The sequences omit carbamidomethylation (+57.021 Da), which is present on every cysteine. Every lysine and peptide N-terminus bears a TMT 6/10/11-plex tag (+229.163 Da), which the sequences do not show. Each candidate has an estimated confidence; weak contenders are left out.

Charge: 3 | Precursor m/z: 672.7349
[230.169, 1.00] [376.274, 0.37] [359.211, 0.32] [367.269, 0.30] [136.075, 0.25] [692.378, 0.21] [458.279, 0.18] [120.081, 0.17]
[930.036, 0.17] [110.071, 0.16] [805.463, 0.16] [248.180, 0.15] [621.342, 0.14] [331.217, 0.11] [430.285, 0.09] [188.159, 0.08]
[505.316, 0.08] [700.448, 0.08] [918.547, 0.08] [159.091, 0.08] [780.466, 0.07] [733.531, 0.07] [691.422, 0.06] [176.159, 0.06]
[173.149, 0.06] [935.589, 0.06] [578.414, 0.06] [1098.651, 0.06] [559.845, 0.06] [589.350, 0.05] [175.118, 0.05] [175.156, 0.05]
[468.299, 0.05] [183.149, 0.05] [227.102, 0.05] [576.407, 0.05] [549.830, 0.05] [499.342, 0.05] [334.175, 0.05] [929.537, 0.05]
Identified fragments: 376.274: y1 +K | 733.531: y2 +K | 367.269: y2^2 | 935.589: y4 +SD | 468.299: y4^2 | 1098.651: y5 +Y | 549.830: y5^2 | 359.211: b1 +E | 458.279: b2 +V | 621.342: b3 +Y | 692.378: b4 +A | 805.463: b5 +L | 918.547: b6 +L | 331.217: a1 | 430.285: a2 | 334.175: int. VYA | 136.075: imm Y | 230.169: tag ion
Possible sequences:
1. EVYALLYSDKK | 99%
Elemental formula: C86[13C]12H157N16[15N]3O25; Precursor error: -4.1 ppm; Intensity explained: 67%; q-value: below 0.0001; From protein: DNA methyltransferase 1-associated protein 1 (Dmap1, Q9JI44); Protein positions: 56-66; Species: Mus musculus; Measured neutral mass: 2015.183 Da; Order not shown by the fragments: S8-D9

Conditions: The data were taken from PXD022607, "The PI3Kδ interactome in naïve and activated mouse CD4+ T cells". Derived from Mus musculus. Experimental condition: material: CD4+ T cell blasts; extract: streptavidin affinity purification; mixed: p110δ-AviTag vs control pull-down, unstimulated vs TCR-stimulated. Digestion was done with trypsin. Acquisition: HCD on Q Exactive Plus.